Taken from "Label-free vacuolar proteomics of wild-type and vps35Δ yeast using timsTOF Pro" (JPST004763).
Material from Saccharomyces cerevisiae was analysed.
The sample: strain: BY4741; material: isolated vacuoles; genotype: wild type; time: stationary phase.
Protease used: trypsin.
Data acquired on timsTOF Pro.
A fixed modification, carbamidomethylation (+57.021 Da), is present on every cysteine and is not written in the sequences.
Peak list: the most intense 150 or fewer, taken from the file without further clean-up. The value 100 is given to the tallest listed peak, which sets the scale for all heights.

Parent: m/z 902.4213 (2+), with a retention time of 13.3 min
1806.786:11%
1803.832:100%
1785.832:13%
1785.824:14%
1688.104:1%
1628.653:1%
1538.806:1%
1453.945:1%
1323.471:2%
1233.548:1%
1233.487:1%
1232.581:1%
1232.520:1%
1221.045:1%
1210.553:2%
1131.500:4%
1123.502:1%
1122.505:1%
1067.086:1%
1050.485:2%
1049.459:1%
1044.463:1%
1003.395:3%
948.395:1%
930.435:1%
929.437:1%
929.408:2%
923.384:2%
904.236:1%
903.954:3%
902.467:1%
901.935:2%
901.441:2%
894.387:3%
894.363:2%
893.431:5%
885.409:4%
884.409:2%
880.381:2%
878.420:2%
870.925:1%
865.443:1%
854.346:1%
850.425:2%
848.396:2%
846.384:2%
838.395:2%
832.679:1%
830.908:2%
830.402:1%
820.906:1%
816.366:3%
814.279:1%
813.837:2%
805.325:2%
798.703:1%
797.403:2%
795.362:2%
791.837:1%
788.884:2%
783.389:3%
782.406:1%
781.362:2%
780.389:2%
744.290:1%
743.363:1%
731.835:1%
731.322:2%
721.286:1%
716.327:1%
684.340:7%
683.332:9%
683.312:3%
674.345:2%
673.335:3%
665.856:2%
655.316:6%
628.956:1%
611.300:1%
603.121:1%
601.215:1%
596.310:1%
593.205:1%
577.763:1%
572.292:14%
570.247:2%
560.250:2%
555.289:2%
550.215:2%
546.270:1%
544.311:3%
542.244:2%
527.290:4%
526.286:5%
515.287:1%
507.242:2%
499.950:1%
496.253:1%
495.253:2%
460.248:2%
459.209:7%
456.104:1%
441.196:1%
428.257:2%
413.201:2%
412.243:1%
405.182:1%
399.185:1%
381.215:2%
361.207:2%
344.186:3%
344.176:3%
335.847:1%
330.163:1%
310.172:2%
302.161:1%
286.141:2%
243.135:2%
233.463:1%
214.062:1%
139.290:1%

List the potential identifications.
LETDLTSDM(+15.99)VSTNAYK
Match confidence: 99%
Next best: none in contention

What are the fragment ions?
243.135  b(2)
310.172  y(2)
344.186  b(3)
381.215  y(3)
441.196  b(4)-H2O
459.209  b(4)
495.253  y(4)
496.253  y(4) iso1
572.292  b(5)
596.310  y(5)
673.335  b(6)
674.345  b(6) iso1
683.332  y(6)
684.340  y(6) iso1
781.362  y(14)^2+
782.406  y(7)
865.443  y(8)-CH4SO
893.431  p-H2O^2+
929.437  y(8)
1044.463  y(9)
1131.500  y(10)
1803.832  p